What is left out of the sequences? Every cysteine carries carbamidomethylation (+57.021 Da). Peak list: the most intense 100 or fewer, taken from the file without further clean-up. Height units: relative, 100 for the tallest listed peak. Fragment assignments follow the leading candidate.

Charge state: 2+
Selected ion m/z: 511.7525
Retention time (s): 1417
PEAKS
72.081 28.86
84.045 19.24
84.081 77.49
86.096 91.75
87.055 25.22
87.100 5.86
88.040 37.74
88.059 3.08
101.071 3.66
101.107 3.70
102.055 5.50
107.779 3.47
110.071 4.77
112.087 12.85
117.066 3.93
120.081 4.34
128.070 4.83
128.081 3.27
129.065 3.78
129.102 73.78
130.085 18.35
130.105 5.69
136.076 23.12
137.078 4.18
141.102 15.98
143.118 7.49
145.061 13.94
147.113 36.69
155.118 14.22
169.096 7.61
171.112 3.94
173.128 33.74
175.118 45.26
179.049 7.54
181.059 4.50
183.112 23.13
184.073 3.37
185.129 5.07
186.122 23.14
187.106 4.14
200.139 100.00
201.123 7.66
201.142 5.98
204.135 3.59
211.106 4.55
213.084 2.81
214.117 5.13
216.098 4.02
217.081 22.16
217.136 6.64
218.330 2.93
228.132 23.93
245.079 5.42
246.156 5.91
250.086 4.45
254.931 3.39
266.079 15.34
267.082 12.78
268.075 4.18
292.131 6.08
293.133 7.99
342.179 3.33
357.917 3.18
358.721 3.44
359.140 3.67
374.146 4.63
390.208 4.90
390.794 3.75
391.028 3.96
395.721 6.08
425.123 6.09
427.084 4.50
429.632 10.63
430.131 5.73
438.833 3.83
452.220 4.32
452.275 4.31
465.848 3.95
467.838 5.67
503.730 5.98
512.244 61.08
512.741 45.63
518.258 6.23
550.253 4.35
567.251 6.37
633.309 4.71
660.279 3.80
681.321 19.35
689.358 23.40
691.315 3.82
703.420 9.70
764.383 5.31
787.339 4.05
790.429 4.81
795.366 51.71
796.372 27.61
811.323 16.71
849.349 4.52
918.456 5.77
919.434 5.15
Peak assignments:
175.118 y1
390.208 y3
518.258 y4
681.321 y5
795.366 y6
228.132 b2
342.179 b3
633.309 b5
211.106 b2-17
87.055 a1
200.139 a2
84.045 imm. Q-17
86.096 imm. L/I
101.071 imm. Q
112.087 imm. R-17
136.076 imm. Y
87.100 imm. L/I 13C
88.059 a1 13C
137.078 imm. Y 13C
201.142 a2 13C
796.372 y6 13C
Best candidate: NINYQSQR, probable, 85% / another sequence or form, outside chance, 15%
Calculated mass: 1021.4941 Da
Precursor error: -3.6 ppm
Intensity explained: 35%
Bonds covered: 5 of 7
Protein: Casein kinase I homolog 3 (YCK3, P39962)
Protein positions: 485-492
Measured neutral mass: 1021.490 Da

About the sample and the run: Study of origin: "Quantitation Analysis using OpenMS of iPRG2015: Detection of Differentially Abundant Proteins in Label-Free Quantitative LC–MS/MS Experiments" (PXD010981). Sample species: Saccharomyces cerevisiae. Sample conditions: strain: S288c (ATCC 204508); material: tryptic digest of whole cells with spiked-in protein digests; spike-in mixture: sample 1. Digestion of the proteins employed trypsin. Tandem mass spectra were obtained on Q Exactive by means of HCD fragmentation.